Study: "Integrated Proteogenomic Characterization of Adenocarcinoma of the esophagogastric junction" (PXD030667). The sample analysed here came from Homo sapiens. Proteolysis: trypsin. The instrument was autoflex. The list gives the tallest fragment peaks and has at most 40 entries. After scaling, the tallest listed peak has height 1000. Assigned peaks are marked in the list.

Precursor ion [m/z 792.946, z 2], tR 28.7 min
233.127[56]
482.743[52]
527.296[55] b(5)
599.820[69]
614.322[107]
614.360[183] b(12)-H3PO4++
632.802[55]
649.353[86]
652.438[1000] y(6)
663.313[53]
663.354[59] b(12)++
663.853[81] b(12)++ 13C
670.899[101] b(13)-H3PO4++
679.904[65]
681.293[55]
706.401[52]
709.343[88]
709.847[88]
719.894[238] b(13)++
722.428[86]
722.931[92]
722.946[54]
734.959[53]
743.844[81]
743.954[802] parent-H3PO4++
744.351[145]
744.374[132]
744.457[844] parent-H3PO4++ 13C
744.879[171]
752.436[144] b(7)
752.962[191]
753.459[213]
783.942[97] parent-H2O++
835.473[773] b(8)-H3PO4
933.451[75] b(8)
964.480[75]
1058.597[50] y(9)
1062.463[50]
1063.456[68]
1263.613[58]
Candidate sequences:
1. AEAVRPKT(+79.97)PPVVIK: 0.80